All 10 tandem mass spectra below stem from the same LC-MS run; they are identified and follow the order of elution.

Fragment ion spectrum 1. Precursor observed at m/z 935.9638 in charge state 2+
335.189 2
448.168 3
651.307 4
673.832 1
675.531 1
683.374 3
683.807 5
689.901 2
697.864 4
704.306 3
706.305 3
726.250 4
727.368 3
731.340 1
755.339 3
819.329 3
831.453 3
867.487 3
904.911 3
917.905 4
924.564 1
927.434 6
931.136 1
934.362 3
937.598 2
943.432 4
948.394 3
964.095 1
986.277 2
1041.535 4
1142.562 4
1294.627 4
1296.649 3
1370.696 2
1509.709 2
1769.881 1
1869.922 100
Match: TEKAAEVTVQSSGTFSTK
Match probability: 90%
Molecular formula: C79H131N21O31 | Monoisotopic mass: 1869.9320 Da | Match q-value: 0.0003 | Order not shown by the fragments: E2-A5, E6-V7, V9-S11, S12-F15, S16-K18
Annotated peaks:
* 335.189 = y3
* 727.368 = y7
* 1041.535 = y10
* 1142.562 = y11
* 1370.696 = y13
* 1769.881 = y17

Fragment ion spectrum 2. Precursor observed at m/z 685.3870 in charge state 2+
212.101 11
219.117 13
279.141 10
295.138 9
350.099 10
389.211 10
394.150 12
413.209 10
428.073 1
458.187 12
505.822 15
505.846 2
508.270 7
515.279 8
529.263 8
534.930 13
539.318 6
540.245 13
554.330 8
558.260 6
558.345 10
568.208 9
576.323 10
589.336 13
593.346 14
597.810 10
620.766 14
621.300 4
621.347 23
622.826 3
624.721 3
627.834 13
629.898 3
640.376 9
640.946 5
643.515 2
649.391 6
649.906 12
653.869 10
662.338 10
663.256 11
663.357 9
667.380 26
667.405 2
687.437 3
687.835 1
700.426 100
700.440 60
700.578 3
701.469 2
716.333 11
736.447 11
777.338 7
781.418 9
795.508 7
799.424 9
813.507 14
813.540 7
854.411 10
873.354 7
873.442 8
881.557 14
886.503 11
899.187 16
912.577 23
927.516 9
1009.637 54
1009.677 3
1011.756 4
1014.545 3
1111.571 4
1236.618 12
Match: SGTDPVIPNTLKK
Match probability: 90%
Molecular formula: C60H104N16O20 | Monoisotopic mass: 1368.7613 Da | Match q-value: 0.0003 | Order not shown by the fragments: S1-D4, P8-K13
Annotated peaks:
* 458.187 = b5
* 554.330 = y10-NH3++
* 700.440 = y6
* 795.508 = y7-H2O
* 813.507 = y7
* 912.577 = y8
* 1009.637 = y9

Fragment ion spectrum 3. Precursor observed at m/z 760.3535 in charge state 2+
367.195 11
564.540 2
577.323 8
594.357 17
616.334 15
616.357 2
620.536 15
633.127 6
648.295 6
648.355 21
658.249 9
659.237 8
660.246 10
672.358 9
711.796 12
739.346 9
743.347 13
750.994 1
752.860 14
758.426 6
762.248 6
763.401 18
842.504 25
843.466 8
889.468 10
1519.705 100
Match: EEDFHVDATTTVR
Match probability: 90%
Molecular formula: C64H98N18O25 | Monoisotopic mass: 1518.6951 Da | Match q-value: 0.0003 | Order not shown by the fragments: E1-H5, T9-R13
Annotated peaks:
* 577.323 = y5
* 648.355 = y6
* 658.249 = b5
* 763.401 = y7
* 1519.705 = p

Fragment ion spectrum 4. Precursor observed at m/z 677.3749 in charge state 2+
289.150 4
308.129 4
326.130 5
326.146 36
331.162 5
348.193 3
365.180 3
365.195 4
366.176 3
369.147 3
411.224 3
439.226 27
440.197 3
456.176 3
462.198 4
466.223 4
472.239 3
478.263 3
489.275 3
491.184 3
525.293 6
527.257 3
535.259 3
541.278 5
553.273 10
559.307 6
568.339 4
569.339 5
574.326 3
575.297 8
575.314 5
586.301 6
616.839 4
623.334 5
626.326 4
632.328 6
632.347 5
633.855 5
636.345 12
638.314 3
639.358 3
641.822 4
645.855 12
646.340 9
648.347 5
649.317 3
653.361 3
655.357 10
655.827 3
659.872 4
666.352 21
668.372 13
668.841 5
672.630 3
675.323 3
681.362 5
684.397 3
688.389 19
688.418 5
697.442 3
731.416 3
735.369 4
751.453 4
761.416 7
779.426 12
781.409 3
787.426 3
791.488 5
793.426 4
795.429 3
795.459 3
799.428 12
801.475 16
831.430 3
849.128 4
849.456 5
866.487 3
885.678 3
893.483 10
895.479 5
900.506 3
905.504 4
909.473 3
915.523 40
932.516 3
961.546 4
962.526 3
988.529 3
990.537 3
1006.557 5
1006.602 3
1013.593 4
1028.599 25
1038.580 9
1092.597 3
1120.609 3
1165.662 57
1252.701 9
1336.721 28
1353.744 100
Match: TSHLNLLNINSK
Match probability: 99%
Molecular formula: C58H100N18O19 | Monoisotopic mass: 1352.7412 Da | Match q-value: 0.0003 | Protein: AP2 domain transcription factor, putative (PBANKA_0909600, A0A509APM3) | Order not shown by the fragments: S11-K12
Annotated peaks:
* 308.129 = b3-H2O
* 326.146 = b3
* 331.162 = y3-NH3
* 348.193 = y3
* 439.226 = b4
* 535.259 = b5-H2O
* 553.273 = b5
* 574.326 = y10-H2O++
* 575.314 = y5
* 648.347 = b6-H2O
* 666.352 = b6
* 668.372 = p-H2O++
* 688.389 = y6
* 761.416 = b7-H2O
* 779.426 = b7
* 801.475 = y7
* 893.483 = b8
* 915.523 = y8
* 1006.557 = b9
* 1028.599 = y9
* 1120.609 = b10
* 1165.662 = y10
* 1252.701 = y11
* 1353.744 = p

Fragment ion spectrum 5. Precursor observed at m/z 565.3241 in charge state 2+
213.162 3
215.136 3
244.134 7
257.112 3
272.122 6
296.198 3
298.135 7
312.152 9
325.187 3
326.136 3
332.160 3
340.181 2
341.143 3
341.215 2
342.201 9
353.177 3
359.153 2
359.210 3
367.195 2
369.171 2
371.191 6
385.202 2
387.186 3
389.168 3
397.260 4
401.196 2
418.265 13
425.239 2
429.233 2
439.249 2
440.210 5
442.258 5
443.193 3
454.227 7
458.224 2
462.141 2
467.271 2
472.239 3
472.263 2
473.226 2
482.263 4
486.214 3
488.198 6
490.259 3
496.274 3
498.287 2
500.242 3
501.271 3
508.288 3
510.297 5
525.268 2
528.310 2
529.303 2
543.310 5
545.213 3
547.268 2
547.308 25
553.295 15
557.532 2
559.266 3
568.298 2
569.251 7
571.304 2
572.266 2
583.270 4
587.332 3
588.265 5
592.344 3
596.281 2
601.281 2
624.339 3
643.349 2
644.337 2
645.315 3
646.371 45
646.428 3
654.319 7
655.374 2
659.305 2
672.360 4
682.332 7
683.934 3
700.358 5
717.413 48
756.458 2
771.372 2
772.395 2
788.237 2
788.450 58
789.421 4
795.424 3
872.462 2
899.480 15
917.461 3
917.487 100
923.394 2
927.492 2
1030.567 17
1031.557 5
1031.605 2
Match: VLEAAVESLAK
Match probability: 99%
Molecular formula: C50H88N12O17 | Monoisotopic mass: 1128.6390 Da | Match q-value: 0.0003 | Order not shown by the fragments: S8-K11
Annotated peaks:
* 213.162 = b2
* 272.122 = int. EAA
* 342.201 = b3
* 359.210 = y7++
* 371.191 = int. EAAV
* 387.186 = int. AVES
* 418.265 = y4
* 429.233 = int. VESL
* 547.308 = y5
* 646.371 = y6
* 717.413 = y7
* 788.450 = y8
* 899.480 = y9-H2O
* 917.487 = y9
* 1030.567 = y10

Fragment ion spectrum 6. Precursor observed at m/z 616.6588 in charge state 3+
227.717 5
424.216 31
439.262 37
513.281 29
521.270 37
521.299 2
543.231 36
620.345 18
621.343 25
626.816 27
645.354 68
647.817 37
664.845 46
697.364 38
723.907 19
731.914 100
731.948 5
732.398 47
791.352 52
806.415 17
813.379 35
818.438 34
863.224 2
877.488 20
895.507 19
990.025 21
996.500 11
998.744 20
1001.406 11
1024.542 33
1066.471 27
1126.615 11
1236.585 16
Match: NPSSPIVEEFKVPYNK
Match probability: 90%
Molecular formula: C85H130N20O26 | Monoisotopic mass: 1846.9465 Da | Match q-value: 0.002 | Order not shown by the fragments: N1-S4, P5-E8, F10-K11, Y14-K16
Annotated peaks:
* 424.216 = y3
* 521.270 = y4
* 620.345 = y5
* 731.914 = y12++
* 806.415 = b8-H2O
* 895.507 = y7
* 1024.542 = y8

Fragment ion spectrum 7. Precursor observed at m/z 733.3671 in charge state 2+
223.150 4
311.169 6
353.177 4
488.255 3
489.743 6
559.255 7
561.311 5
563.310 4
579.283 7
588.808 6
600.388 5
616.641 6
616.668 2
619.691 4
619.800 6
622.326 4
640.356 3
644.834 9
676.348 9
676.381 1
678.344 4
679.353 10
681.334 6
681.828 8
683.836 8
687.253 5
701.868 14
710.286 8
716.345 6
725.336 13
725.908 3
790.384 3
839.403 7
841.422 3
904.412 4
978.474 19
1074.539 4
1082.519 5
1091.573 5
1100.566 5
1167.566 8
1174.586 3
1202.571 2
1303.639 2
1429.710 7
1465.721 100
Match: NLM[+15.9949]LHYDFLQR
Match probability: 99%
Molecular formula: C66H100N18O18S | Monoisotopic mass: 1464.7184 Da | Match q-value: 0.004 | Order not shown by the fragments: D7-R11
Annotated peaks:
* 311.169 = b3-CH4SO
* 488.255 = b4
* 489.743 = y7++
* 561.311 = b5-CH4SO
* 619.800 = y9++
* 676.348 = y10++
* 678.344 = y5
* 839.403 = b7-CH4SO
* 841.422 = y6
* 978.474 = y7
* 1074.539 = y8-NH3
* 1091.573 = y8
* 1465.721 = p

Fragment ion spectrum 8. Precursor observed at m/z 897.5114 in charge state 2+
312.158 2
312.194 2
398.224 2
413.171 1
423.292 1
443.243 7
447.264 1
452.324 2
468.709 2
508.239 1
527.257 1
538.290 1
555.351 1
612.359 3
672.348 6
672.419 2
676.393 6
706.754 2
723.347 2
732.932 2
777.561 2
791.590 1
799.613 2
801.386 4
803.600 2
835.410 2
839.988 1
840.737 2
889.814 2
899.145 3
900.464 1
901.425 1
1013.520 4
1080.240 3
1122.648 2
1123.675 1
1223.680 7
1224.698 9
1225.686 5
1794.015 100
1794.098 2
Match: DTIIKPLLVEPEGLEK
Match probability: 90%
Molecular formula: C82H140N18O26 | Monoisotopic mass: 1793.0186 Da | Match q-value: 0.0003 | Protein: Alpha-2-macroglobulin (A2M, Q7SIH1) | Order not shown by the fragments: T2-I3, P6-L8, P11-K16
Annotated peaks:
* 312.158 = b3-H2O
* 443.243 = b4
* 612.359 = y11++
* 672.348 = y6
* 676.393 = y12++
* 732.932 = y13++
* 801.386 = y7
* 839.988 = y15++
* 900.464 = y8
* 1122.648 = b10
* 1223.680 = y11
* 1794.015 = p

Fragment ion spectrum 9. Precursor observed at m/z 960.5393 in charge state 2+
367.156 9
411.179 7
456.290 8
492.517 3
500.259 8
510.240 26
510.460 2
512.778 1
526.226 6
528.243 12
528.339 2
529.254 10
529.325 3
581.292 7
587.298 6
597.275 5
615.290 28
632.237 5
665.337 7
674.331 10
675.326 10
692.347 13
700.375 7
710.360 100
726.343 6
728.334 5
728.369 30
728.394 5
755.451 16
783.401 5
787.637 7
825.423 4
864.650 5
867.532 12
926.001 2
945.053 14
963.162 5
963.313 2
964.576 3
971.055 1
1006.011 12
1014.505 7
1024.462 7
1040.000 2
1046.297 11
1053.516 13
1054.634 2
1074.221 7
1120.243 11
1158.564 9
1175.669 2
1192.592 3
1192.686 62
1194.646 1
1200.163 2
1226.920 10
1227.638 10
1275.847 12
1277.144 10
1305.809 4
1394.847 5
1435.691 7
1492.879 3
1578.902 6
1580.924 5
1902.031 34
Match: GHFSVSIPVELNIAPIAR
Match probability: 90%
Molecular formula: C88H142N24O24 | Monoisotopic mass: 1919.0629 Da | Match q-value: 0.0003 | Order not shown by the fragments: G1-F3, S4-V5, V9-E10, L11-A14, P15-R18
Annotated peaks:
* 411.179 = b4-H2O
* 456.290 = y4
* 500.259 = a5
* 510.240 = b5-H2O
* 528.243 = b5
* 597.275 = b6-H2O
* 615.290 = b6
* 700.375 = a7
* 710.360 = b7-H2O
* 728.369 = b7
* 825.423 = b8
* 867.532 = y8
* 1053.516 = b10
* 1175.669 = y11-NH3
* 1192.686 = y11
* 1305.809 = y12
* 1578.902 = y15

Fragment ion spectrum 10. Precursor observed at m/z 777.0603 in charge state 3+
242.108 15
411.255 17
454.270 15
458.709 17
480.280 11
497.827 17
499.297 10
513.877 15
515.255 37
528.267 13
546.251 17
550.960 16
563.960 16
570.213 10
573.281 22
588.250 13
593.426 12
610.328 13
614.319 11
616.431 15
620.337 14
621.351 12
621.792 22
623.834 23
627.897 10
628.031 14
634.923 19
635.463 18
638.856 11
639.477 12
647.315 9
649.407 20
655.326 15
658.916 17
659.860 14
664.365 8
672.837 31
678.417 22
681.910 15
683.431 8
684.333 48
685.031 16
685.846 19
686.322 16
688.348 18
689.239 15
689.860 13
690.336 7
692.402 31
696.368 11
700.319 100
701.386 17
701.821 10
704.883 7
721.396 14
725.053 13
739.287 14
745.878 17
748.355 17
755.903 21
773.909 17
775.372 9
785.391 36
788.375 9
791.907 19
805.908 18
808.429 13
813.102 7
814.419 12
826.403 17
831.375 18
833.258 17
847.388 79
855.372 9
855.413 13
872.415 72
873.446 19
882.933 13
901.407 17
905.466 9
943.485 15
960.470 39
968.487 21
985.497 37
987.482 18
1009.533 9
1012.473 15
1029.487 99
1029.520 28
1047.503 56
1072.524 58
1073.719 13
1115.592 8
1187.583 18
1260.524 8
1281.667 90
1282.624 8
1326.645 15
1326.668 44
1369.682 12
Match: KDNDNIFLSPLSISTAFAM[+15.9949]TK
Match probability: 90%
Molecular formula: C103H165N25O34S | Monoisotopic mass: 2328.1671 Da | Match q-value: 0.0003 | Order not shown by the fragments: K1-I6, P10-L11, S14-T15, A16-K21
Annotated peaks:
* 411.255 = int. LSPL
* 515.255 = b9-H2O++
* 570.213 = b5-NH3
* 620.337 = y6-CH4SO
* 672.837 = b12++
* 684.333 = y6
* 700.319 = b6
* 814.419 = b15-H2O++
* 847.388 = b7
* 872.415 = y8
* 960.470 = b8
* 985.497 = y9
* 1029.487 = b9-H2O
* 1047.503 = b9
* 1072.524 = y10
* 1326.668 = b12-H2O
* 1369.682 = y13

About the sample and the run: The protein sample was treated with trypsin for digestion.